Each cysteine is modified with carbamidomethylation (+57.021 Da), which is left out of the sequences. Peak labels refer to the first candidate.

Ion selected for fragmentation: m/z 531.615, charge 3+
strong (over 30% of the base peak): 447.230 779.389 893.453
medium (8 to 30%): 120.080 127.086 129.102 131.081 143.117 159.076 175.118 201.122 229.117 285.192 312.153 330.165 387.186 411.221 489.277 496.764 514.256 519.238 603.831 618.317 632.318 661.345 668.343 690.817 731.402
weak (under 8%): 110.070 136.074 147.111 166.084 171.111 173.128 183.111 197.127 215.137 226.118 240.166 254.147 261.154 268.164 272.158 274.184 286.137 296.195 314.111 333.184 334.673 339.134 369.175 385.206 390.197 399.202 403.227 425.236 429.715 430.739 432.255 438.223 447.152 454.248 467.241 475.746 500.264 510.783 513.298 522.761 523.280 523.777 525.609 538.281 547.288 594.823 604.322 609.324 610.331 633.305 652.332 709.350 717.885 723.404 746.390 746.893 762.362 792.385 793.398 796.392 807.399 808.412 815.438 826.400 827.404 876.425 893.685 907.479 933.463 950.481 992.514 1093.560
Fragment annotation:
| m/z | ion |
|---|---|
| 175.118 | y1 +R |
| 274.184 | y2 +V |
| 403.227 | y3 +E |
| 668.343 | y5 +HQ |
| 334.673 | y5^2 |
| 796.392 | y6 +Q |
| 893.453 | y7 +P |
| 447.230 | y7^2 |
| 992.514 | y8 +V |
| 496.764 | y8^2 |
| 1093.560 | y9 +T |
| 547.288 | y9^2 |
| 603.831 | y10^2 +L |
| 661.345 | y11^2 +D |
| 717.885 | y12^2 +L |
| 746.390 | y13^2 +G |
| 159.076 | b2 +TG |
| 272.158 | b3 +L |
| 387.186 | b4 +D |
| 500.264 | b5 +L |
| 514.256 | y4-NH3 |
| 779.389 | y6-NH3 |
| 390.197 | y6-NH3^2 |
| 876.425 | y7-NH3 |
| 438.223 | y7-H2O^2 |
| 538.281 | y9-H2O^2 |
| 594.823 | y10-H2O^2 |
| 652.332 | y11-H2O^2 |
| 254.147 | b3-H2O |
| 369.175 | b4-H2O |
| 907.479 | b9-H2O |
| 131.081 | a2 |
| 525.609 | precursor-H2O^3 |
| 143.117 | internal-GL-CO |
| 171.111 | internal-GL |
| 173.128 | internal-TV-CO |
| 183.111 | internal-TV-H2O |
| 197.127 | internal-VP |
| 201.122 | internal-TV |
| 215.137 | internal-LT |
| 226.118 | internal-PQ |
| 229.117 | internal-LD |
| 286.137 | internal-GLD |
| 312.153 | internal-DLT-H2O |
| 330.165 | internal-DLT |
| 110.070 | imm(H) |
| 746.893 | y13^2 M+1 |
Peptide matches:
- TGLDLTVPQHQEVR | 0.99
Theoretical neutral mass: 1591.8318 Da | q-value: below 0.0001 | Organism: Homo sapiens | Precursor neutral mass: 1591.823 Da | Termini: one end was not made by the enzyme | Residues the ladder does not order: H10-Q11

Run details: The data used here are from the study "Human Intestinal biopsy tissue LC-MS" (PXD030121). In terms of species, the sample is from Homo sapiens. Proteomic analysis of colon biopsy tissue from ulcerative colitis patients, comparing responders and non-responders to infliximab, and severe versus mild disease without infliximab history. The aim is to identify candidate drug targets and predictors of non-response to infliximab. The sample: material: colon biopsy tissue; clinical group: severe ulcerative colitis; treatment: none (no infliximab history). Proteolysis: trypsin. Mass spectrometer Orbitrap Exploris 480, fragmentation HCD.